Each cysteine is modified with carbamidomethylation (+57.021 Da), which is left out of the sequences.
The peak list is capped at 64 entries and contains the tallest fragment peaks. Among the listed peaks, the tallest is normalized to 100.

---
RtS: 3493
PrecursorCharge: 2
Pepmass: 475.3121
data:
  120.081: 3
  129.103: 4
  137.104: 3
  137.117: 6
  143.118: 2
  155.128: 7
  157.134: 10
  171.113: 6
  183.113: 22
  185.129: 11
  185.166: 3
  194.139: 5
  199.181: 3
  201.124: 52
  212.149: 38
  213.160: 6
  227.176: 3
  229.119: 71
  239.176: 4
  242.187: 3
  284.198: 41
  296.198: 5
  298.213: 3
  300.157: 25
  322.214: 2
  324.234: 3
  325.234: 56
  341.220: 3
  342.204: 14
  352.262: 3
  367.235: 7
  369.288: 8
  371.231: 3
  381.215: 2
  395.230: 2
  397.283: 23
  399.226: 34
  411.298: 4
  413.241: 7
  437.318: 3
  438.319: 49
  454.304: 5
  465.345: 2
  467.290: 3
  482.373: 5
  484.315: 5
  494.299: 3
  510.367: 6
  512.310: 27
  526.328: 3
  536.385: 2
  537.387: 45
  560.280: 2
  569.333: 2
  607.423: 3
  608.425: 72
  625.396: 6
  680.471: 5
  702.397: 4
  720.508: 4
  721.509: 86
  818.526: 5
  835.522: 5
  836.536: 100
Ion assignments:
155.128,y1
212.149,y2
325.234,y3
438.319,y4
537.387,y5
608.425,y6
721.509,y7
836.536,y8
229.119,b2
342.204,b3
413.241,b4
512.310,b5
625.396,b6
137.117,y1-H2O
194.139,y2-H2O
818.526,y8-H2O
395.230,b4-H2O
494.299,b5-H2O
201.124,a2
484.315,a5
143.118,internal-AV-CO
157.134,internal-LA-CO
171.113,internal-AV
185.129,internal-LA
185.166,internal-VL-CO
199.181,internal-LL-CO
213.160,internal-VL
227.176,internal-LL
284.198,internal-LAV
300.157,internal-DLA
397.283,internal-LAVL
399.226,internal-DLAV
Interpretation: IDLAVLLGK(+8)
Confidence: very strong, 99%
Competing matches: n/a
Modified residues: a heavy SILAC label on K9; Formula: C38[13C]6H80N8[15N]2O12; Calculated monoisotopic mass: 948.6099 Da; Backbone bonds with an ion: 8 of 8; Protein: Ubiquitin-associated protein 2-like (UBAP2L, Q14157); Position in protein: 282-290; Taxon: Homo sapiens; Measured neutral mass: 948.610 Da; Order not fixed by the main ion series: none

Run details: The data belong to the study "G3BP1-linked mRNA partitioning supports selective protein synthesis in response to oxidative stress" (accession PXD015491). The sample is from Homo sapiens. The study asks how the stress granule nucleator G3BP1 partitions mRNAs and proteins under arsenite-induced oxidative stress in prostate cancer PC-3 cells. For proteomics, APEX proximity labelling compared heavy SILAC cells expressing APEX-G3BP1 with light SILAC cells expressing empty APEX vector, with or without arsenite. Biotinylated proteins were pulled down with streptavidin and the light and heavy samples were mixed per run. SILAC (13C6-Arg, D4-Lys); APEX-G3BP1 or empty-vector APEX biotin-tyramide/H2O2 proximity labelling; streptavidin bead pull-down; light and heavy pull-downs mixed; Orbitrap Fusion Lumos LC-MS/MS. Sample conditions: strain: PC-3; material: cells; extract: streptavidin pull-down of APEX-biotinylated proteins; silac mix: light empty-vector APEX control and heavy APEX-G3BP1. enzyme=trypsin. Spectra were acquired by HCD fragmentation; the instrument was Orbitrap Fusion Lumos.